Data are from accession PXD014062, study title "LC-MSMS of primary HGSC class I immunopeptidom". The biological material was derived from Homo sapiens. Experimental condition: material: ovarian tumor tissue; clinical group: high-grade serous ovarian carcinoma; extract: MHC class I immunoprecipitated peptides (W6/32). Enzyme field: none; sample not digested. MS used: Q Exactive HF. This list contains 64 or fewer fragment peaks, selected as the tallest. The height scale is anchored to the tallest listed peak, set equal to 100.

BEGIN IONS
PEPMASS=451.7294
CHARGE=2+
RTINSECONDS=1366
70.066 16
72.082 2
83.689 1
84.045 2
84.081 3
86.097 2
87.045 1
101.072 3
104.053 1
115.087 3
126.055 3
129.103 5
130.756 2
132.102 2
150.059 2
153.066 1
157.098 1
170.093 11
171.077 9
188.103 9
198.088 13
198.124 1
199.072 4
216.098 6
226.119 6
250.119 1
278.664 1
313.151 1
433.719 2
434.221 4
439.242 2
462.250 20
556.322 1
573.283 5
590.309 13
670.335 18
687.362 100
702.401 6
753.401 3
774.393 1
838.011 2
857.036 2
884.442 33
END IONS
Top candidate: QSPQGRVM, very high, 99%
Modified residues: none | Precursor mass error: +0.3 ppm | Intensity explained: 70% | Cleavages seen: 5 of 7 | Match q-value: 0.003 | Neutral mass: 901.444 Da | Order not fixed by the main ion series: G5-V7
Peak labels: immonium P = 70.066; immonium V = 72.082; immonium Q-17 = 84.045; a1 = 101.072; immonium M = 104.053; y1 = 150.059; a2 = 188.103; b2-18 = 198.088; int(PQ-28) = 198.124; b2-17 = 199.072; b2 = 216.098; int(PQ) = 226.119; b3 = 313.151; int(PQGR) = 439.242; y4 = 462.250; y5-17 = 573.283; y5 = 590.309; y6-17 = 670.335; y6 = 687.362; b7 = 753.401; y7 = 774.393